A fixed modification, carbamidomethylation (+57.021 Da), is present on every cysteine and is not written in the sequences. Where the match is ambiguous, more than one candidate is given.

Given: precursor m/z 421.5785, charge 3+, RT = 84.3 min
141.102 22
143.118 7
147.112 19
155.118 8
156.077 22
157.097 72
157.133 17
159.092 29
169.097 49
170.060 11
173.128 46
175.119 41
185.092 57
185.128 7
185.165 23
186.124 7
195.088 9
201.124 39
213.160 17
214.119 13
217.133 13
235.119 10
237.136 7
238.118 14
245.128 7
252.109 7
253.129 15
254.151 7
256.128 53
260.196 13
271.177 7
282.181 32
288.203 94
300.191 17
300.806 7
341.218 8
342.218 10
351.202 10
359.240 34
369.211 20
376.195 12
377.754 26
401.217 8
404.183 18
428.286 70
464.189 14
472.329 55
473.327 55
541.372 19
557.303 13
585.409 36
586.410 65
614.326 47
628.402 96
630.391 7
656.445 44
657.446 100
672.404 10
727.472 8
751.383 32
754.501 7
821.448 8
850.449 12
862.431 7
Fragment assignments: 288.203: y2, 614.326: y6, 173.128: a2, 175.119: y1, 201.124: b2, 751.383: y7, 282.181: int SLV-H2O, 300.191: int SLV, 557.303: y5, 376.195: y7²⁺, 850.449: y8, 271.177: y2-NH3
Assignment: LSLVVHGPGDIR (0.95)
Error: -0.5 ppm; Protein's organism: Rattus norvegicus; Order taken from the database: L1-S2, L3-V4, P8-D10

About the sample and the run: Sampled organism(s): Rattus norvegicus. Sample conditions: strain: Sprague-Dawley; material: liver; treatment: none (standard diet alone); dose: 0 mg/kg body weight; medium: standard diet; time: 12 weeks. Digest: trypsin. Mass spectrometer Q Exactive, fragmentation HCD.